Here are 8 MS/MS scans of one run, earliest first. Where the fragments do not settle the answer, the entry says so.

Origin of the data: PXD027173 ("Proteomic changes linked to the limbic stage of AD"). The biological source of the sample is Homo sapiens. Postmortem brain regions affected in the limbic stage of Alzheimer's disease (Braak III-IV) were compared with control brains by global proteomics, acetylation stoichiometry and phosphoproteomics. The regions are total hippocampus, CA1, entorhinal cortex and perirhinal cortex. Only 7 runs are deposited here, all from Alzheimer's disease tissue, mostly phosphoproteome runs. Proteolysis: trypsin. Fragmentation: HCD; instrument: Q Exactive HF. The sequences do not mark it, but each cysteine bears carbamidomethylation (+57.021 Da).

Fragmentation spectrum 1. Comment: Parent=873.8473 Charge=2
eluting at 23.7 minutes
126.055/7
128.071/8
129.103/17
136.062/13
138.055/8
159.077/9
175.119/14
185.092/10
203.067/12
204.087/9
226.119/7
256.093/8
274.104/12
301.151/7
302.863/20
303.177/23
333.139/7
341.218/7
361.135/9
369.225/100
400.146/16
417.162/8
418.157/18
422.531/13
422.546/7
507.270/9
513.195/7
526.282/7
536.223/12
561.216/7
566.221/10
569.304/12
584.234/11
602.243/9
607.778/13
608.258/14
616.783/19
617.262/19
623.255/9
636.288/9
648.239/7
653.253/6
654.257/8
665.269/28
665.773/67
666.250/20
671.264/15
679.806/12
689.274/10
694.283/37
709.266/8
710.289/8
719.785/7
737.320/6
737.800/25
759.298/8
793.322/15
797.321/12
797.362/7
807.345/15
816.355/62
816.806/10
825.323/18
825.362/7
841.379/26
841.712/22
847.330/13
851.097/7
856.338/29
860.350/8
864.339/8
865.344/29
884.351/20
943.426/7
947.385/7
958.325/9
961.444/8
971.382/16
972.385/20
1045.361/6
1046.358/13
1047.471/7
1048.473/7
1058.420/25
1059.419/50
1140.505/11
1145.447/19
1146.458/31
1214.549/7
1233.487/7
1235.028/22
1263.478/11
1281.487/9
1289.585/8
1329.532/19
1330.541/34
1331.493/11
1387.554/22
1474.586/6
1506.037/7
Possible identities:
1. ASDSGPSSSSSSSSS(+79.97)PPR | 0.95
Elemental formula: C63H104N21O35P
Share of listed intensity explained: 28%
Protein's organism: Homo sapiens
Fragment ions:
mz,ion
175.119,y1
369.225,y3
536.223,y4
623.255,y5
710.289,y6
797.321,y7
884.351,y8
971.382,y9
1058.420,y10
1145.447,y11
1329.532,y13
665.269,y13^2
159.077,b2
274.104,b3
361.135,b4
418.157,b5
602.243,b7
689.274,b8
1047.471,y11-H3PO4
256.093,b3-H2O
400.146,b5-H2O
584.234,b7-H2O
671.264,b8-H2O
1474.586,b17-H3PO4
333.139,a4
1048.473,y11-H3PO4 isotope

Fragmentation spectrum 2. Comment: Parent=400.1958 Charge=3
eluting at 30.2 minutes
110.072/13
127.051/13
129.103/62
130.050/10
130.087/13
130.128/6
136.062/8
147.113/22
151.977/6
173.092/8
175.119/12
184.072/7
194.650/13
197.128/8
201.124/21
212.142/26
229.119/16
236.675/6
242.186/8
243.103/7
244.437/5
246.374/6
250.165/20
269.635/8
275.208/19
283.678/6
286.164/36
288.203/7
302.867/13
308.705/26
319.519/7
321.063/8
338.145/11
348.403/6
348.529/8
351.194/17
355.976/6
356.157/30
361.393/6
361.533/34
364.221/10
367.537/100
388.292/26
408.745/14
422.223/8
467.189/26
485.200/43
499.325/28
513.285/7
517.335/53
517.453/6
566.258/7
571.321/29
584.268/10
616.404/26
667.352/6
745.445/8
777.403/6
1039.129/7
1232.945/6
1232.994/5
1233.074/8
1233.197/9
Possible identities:
1. GS(+79.97)GTAEVELKK | 0.90
2. GSGT(+79.97)AEVELKK | 0.05
The fragments leave the site open.
Elemental formula: C47H84N13O21P
Share of listed intensity explained: 59%
Protein's organism: Homo sapiens
Fragment ions, taking the likeliest candidate:
mz,ion
147.113,y1
275.208,y2
388.292,y3
194.650,y3^2
517.335,y4
616.404,y5
308.705,y5^2
745.445,y6
408.745,y7^2
129.103,y1-H2O
130.087,y1-NH3
499.325,y4-H2O
250.165,y4-H2O^2
364.221,y6-H2O^2
127.051,b2-H3PO4
184.072,b3-H3PO4
356.157,b5-H3PO4
485.200,b6-H3PO4
584.268,b7-H3PO4
367.537,parent-H3PO4^3
173.092,int. TA
201.124,int. EV-CO
229.119,int. EV
242.186,int. LK

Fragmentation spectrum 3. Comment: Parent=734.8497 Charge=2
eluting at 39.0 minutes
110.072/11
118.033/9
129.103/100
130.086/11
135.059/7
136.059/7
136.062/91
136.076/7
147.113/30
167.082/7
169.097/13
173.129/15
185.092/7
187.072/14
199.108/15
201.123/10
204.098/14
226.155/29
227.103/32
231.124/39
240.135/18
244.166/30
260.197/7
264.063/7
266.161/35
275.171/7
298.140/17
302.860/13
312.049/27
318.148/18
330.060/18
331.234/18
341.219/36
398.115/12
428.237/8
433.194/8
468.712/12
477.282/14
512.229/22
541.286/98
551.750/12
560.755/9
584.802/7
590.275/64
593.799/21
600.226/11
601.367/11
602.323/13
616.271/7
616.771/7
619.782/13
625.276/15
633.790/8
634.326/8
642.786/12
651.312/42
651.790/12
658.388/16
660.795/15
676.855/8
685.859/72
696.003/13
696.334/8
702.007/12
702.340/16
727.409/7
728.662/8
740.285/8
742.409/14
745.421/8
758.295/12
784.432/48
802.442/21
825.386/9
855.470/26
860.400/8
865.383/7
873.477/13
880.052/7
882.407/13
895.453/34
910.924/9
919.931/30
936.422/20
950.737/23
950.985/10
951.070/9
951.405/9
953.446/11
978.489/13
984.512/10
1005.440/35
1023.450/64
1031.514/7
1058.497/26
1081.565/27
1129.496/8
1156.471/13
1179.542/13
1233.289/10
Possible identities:
1. ALKSCS(+79.97)PELQQK | 0.25
2. ALKS(+79.97)CSPELQQK | 0.25
3. none of these | 0.50
The fragments leave the site open.
Fragment ions, taking the likeliest candidate:
mz,ion
147.113,y1
275.171,y2
742.409,y6
1156.471,y9
642.786,y10^2
129.103,y1-H2O
130.086,y1-NH3
1058.497,y9-H3PO4
593.799,y10-H3PO4^2
685.859,parent-H3PO4^2

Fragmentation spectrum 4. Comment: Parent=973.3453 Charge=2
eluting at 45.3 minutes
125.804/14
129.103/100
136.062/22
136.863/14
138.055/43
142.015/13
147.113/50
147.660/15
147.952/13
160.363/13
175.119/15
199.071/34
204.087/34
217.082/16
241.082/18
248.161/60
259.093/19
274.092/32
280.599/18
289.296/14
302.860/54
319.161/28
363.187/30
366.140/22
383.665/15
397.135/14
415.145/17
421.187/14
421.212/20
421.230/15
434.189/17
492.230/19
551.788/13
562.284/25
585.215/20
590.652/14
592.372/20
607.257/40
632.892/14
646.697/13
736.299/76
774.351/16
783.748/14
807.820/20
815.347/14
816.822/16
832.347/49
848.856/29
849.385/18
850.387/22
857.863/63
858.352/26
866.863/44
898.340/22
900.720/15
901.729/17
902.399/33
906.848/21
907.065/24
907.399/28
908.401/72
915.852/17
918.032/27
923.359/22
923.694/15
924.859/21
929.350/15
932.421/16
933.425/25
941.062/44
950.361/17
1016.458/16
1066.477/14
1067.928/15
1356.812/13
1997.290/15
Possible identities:
1. ESSES(+79.97)TNTT(+79.97)IEDEDTK | 0.35
2. ESS(+79.97)ESTNTT(+79.97)IEDEDTK | 0.20
3. ESSES(+79.97)TNT(+79.97)TIEDEDTK | 0.05
4. ESS(+79.97)ES(+79.97)TNTTIEDEDTK | 0.05
5. none of these | 0.35
The fragments leave the site open.
Fragment ions, taking the likeliest candidate:
mz,ion
147.113,y1
248.161,y2
363.187,y3
492.230,y4
607.257,y5
736.299,y6
849.385,y7
217.082,b2
129.103,y1-H2O
932.421,y8-H3PO4
199.071,b2-H2O
415.145,b4-H2O

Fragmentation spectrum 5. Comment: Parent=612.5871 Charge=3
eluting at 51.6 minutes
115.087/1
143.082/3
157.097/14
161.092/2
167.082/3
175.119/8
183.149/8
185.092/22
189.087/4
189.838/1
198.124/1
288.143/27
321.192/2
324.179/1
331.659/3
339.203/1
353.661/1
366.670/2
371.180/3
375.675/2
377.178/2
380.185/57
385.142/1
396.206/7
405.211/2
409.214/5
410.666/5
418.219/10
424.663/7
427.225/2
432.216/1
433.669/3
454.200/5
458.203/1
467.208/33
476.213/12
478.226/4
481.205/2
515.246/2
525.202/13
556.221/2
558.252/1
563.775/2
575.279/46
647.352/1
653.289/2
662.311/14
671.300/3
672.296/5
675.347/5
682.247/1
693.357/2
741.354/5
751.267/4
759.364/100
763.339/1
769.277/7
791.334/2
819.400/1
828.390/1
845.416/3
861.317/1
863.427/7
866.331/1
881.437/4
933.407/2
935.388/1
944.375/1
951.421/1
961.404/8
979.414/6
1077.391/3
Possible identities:
1. TSS(+79.97)KESS(+79.97)PIPSPTSDR | 0.35
2. TSS(+79.97)KES(+79.97)SPIPSPTSDR | 0.25
3. TSSKES(+79.97)S(+79.97)PIPSPTSDR | 0.20
4. none of these | 0.20
The fragments leave the site open.
Fragment ions, taking the likeliest candidate:
mz,ion
175.119,y1
377.178,y3
478.226,y4
575.279,y5
288.143,y5^2
662.311,y6
331.659,y6^2
759.364,y7
380.185,y7^2
189.087,b2
1077.391,b9
558.252,y5-NH3
741.354,y7-H2O
371.180,y7-H2O^2
515.246,b5-H3PO4
682.247,b6-H2O
769.277,b7-H3PO4
385.142,b7-H3PO4^2
866.331,b8-H3PO4
433.669,b8-H3PO4^2
979.414,b9-H3PO4
161.092,a2
157.097,int. PS-CO
167.082,int. PS-H2O
185.092,int. PS

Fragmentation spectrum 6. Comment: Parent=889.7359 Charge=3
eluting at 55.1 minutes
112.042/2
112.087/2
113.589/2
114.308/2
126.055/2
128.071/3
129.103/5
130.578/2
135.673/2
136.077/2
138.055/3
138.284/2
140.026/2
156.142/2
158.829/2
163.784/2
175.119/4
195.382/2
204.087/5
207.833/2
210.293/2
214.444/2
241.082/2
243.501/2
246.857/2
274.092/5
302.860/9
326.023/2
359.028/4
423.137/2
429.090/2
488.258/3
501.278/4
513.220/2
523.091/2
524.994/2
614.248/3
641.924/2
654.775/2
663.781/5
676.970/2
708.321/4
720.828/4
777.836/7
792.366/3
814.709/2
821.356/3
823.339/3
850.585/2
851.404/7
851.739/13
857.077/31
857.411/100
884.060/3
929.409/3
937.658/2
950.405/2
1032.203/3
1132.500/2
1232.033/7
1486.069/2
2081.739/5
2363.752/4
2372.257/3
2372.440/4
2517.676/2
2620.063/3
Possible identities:
1. KANDESNEHSDVIDSQELS(+79.97)KVSR | 0.45
2. KANDESNEHSDVIDSQELSKVS(+79.97)R | 0.40
3. none of these | 0.15
The fragments leave the site open.
Protein's organism: Homo sapiens
Fragment ions, taking the likeliest candidate:
mz,ion
175.119,y1
513.220,b9^2
614.248,b11^2
663.781,b12^2
777.836,b14^2
821.356,b15^2
654.775,b12-H2O^2
857.077,parent-H3PO4^3
884.060,parent-NH3^3
112.087,immonium R-NH3

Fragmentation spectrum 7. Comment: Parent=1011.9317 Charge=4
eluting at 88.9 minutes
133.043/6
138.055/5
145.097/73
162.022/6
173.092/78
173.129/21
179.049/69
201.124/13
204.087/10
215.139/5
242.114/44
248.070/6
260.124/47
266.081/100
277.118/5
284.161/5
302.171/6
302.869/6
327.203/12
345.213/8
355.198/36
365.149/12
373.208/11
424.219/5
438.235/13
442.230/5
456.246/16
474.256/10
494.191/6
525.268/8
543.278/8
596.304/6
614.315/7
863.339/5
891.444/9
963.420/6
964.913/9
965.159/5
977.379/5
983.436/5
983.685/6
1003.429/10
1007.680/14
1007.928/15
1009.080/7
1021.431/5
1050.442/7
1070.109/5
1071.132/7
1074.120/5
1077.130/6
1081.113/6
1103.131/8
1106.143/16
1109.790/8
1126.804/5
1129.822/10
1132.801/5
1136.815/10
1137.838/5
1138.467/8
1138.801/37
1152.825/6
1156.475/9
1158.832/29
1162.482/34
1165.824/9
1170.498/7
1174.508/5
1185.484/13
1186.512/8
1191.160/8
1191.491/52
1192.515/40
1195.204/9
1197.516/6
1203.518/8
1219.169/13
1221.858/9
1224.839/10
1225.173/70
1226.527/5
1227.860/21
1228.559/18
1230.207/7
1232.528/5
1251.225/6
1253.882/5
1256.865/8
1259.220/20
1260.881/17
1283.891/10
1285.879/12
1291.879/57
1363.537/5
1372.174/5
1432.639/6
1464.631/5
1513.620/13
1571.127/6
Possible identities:
1. TASLTSASS(+79.97)VDGSRPQACTHSESSEGLGQVNHTMEVSC | 0.30
2. TASLTSAS(+79.97)SVDGSRPQACTHSESSEGLGQVNHTMEVSC | 0.20
3. TASLTSASSVDGS(+79.97)RPQACTHSESSEGLGQVNHTMEVSC | 0.10
4. TASLTS(+79.97)ASSVDGSRPQACTHSESSEGLGQVNHTMEVSC | 0.10
5. none of these | 0.30
The fragments leave the site open.
Fragment ions, taking the likeliest candidate:
mz,ion
179.049,y1
266.081,y2
365.149,y3
494.191,y4
863.339,y7
977.379,y8
963.420,y26^3
1138.467,y31^3
1191.160,y33^3
1224.839,y34^3
173.092,b2
260.124,b3
373.208,b4
474.256,b5
248.070,y2-H2O
1464.631,y27-NH3^2
242.114,b3-H2O
355.198,b4-H2O
456.246,b5-H2O
543.278,b6-H2O
614.315,b7-H2O
145.097,a2
345.213,a4
1007.680,parent-NH3^4
284.161,int. SLT-H2O
302.171,int. SLT
133.043,immonium C(cam)
1007.928,parent-NH3^4 isotope

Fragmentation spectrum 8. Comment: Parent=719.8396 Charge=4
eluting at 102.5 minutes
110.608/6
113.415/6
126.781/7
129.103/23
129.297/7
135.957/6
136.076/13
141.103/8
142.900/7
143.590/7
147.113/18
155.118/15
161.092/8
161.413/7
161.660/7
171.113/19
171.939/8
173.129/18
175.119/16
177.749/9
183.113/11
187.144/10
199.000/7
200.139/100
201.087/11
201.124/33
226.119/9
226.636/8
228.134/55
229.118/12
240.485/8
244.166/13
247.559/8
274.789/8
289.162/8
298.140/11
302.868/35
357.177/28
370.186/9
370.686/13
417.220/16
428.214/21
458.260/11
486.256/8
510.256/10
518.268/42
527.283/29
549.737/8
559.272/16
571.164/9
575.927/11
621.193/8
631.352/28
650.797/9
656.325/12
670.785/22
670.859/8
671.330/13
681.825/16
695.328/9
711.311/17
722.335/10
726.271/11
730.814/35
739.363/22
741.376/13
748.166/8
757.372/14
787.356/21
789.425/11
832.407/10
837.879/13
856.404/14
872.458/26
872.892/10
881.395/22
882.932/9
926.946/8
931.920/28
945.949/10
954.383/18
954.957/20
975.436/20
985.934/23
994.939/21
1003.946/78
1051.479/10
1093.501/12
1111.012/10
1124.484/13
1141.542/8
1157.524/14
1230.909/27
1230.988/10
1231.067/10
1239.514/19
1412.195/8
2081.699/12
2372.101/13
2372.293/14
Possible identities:
1. NLEAVETLGSTSTICS(+79.97)DKTGTLTQNR | 0.75
2. NLEAVETLGSTSTICSDKT(+79.97)GTLTQNR | 0.25
The fragments leave the site open.
Fragment ions, taking the likeliest candidate:
mz,ion
175.119,y1
289.162,y2
417.220,y3
518.268,y4
631.352,y5
789.425,y7
650.797,y11^2
730.814,y12^2
787.356,y13^2
837.879,y14^2
881.395,y15^2
931.920,y16^2
975.436,y17^2
1003.946,y18^2
1111.012,y20^2
228.134,b2
357.177,b3
428.214,b4
527.283,b5
656.325,b6
757.372,b7
872.458,y8-H2O
681.825,y12-H3PO4^2
832.407,y15-H3PO4^2
882.932,y16-H3PO4^2
954.957,y18-H3PO4^2
994.939,y18-H2O^2
1051.479,y19-H2O^2
510.256,b5-NH3
739.363,b7-H2O
200.139,a2
171.113,int. AV
201.087,int. EA
201.124,int. VE-CO
229.118,int. VE